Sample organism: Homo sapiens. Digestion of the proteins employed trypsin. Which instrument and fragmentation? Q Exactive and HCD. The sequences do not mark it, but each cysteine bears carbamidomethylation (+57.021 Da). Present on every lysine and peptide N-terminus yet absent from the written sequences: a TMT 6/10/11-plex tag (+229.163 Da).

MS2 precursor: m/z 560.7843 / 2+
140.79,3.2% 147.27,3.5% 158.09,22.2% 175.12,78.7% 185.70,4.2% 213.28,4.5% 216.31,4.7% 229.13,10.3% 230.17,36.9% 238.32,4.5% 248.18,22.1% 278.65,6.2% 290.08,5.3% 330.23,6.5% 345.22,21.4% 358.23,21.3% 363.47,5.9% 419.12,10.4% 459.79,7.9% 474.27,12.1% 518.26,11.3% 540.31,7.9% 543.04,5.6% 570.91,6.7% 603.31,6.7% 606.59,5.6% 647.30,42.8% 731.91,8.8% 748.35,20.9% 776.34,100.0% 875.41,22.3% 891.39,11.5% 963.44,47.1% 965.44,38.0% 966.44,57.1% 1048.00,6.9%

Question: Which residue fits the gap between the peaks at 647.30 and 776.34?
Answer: Gap: 129.04 | Match: glutamate (E) | Residue mass: 129.04

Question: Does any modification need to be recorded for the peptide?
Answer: No reportable modification.

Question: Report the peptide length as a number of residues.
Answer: Residue count: 7.

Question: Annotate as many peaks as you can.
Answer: y1+ (175.12) | y3+ (345.22) | y4+ (474.27) | y5+ (603.31) | b1+ (358.23) | b2+ (518.26) | b3+ (647.30) | b4+ (776.34) | b5+ (875.41) | y1-NH3+ (158.09) | y2-NH3+ (229.13) | a1+ (330.23) | a4+ (748.35) | CE internal (290.08) | CEE internal (419.12) | whole tag (230.17)

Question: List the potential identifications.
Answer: QCEEVAR
Match probability: 99%

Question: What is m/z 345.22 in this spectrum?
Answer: What appears at m/z 345.22 is y3+, namely the last 3 residues (VAR), charge 1+.

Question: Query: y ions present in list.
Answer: y1, y3, y4 and y5.

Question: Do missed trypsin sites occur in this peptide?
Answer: The peptide contains none.

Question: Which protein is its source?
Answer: Galactokinase (GALK1, P51570), residues 242 to 248.